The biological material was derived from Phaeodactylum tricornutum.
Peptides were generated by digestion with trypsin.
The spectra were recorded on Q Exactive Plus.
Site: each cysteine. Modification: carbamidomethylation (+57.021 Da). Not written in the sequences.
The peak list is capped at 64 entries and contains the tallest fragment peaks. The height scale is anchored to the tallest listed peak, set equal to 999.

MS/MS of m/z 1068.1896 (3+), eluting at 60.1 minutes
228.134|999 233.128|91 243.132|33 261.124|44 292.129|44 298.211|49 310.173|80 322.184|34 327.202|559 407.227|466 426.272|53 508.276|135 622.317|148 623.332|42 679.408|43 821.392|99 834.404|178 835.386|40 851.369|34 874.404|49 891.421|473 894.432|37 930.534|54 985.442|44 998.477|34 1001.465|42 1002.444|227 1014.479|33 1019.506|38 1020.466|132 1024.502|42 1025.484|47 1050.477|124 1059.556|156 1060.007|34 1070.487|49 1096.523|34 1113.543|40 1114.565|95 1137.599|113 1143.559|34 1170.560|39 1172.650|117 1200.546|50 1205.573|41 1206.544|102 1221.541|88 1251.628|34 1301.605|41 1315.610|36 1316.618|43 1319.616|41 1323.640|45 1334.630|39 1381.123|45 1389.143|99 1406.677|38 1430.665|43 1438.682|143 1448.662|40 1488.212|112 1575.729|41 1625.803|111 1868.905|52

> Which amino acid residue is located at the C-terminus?
K, that is, lysine.

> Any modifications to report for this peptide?
The answer is yes: oxidation on M5 and deamidation on Q20.

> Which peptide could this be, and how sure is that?
1. VQVVM[Oxidation]NTEGRPLDADIELWQ[Deamidated]GPDNTPYK [very likely, 85%]
2. something unlisted [long shot, 15%]

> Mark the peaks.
{"228.13": "b_2+", "233.13": "PY-CO internal", "243.13": "IE internal", "261.12": "PY internal", "310.17": "y_2+", "327.20": "b_3+", "407.23": "y_3+", "426.27": "b_4+", "508.28": "y_4+", "622.32": "y_5+", "821.39": "b_15++", "834.40": "y_7+", "874.40": "y_15++", "891.42": "y_8+", "1002.44": "y_9-H2O+", "1020.47": "y_9+", "1113.54": "b_10-NH3+", "1143.56": "y_20++", "1206.54": "y_10+", "1301.61": "y_11-H2O+", "1315.61": "y_23++", "1319.62": "y_11+", "1389.14": "y_24++", "1406.68": "y_25-CH4SO++", "1430.67": "y_12-H2O+", "1438.68": "y_25++", "1448.66": "y_12+", "1488.21": "y_26++"}

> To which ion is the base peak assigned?
Identity of m/z 228.134: b_2+ - the first 2 residues (VQ), charge 1+.

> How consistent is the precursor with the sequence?
Referenced to the computed m/z of 1068.1836, the error is +5.7 ppm.

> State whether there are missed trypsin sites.
There are none.

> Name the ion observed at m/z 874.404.
The peak at m/z 874.404 belongs to y_15++, i.e. the last 15 residues (ADIELWQGPDNTPYK), charge 2+.